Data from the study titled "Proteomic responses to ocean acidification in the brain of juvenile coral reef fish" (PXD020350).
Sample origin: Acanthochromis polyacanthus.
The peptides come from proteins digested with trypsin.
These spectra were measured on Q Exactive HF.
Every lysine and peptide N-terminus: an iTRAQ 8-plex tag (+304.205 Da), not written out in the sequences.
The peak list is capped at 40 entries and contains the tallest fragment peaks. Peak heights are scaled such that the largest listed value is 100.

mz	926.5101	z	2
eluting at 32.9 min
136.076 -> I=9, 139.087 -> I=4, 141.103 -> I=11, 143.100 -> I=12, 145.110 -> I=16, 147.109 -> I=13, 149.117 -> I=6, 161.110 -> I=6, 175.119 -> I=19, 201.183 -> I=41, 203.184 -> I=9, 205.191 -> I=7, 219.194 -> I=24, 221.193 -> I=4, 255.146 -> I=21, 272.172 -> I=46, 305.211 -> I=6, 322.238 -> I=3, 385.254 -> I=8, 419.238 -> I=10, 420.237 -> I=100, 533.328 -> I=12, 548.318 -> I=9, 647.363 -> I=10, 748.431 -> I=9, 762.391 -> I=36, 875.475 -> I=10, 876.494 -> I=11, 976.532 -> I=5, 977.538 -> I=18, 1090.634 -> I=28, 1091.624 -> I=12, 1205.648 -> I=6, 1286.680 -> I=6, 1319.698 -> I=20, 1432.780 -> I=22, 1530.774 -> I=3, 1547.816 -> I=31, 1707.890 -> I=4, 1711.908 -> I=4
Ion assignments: 175.119 y1 +R; 272.172 y2 +P; 385.254 y3 +I; 548.318 y4 +Y; 748.431 y6 +SI; 876.494 y7 +Q; 977.538 y8 +T; 1090.634 y9 +L; 1205.648 y10 +D; 1319.698 y11 +N; 1432.780 y12 +I; 420.237 b1 +D; 533.328 b2 +I; 647.363 b3 +N; 762.391 b4 +D; 875.475 b5 +L; 976.532 b6 +T; 255.146 y2-NH3; 1286.680 b9-H2O; 136.076 Imm-Y; 305.211 intact tag
Rank 1: DINDLTQSIYIPR
Confidence: 50%
Not ruled out: DINDITQSIYIPR - 50%
Precursor neutral mass: 1851.006 Da